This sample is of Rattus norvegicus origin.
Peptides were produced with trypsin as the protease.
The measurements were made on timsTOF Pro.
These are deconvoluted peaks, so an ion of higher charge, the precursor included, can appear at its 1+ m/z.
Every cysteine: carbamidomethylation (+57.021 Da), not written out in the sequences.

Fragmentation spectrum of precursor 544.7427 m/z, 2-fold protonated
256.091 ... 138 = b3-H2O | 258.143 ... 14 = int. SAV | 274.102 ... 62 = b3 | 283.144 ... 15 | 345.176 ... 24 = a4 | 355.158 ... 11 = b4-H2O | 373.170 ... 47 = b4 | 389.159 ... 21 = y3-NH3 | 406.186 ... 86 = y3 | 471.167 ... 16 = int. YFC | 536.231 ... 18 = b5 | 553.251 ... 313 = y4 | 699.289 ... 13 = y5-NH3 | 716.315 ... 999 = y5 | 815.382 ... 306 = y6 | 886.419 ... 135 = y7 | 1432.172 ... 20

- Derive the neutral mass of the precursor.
  From (m/z − 1.00728) × 2 we get 1087.471 Da.

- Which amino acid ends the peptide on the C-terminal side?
  Arginine, written R.

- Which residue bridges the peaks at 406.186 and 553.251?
  Spacing 147.065 -> phenylalanine (F), residue mass 147.068.

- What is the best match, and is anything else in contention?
  1. DSAVYFCAR - 99%

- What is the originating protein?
  Ig-like domain-containing protein (ENSRNOG00000063713, A0A8I6AKH5), residues 90 to 98; the same sequence is also encoded elsewhere (other genes: 7).

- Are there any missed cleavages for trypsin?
  Zero.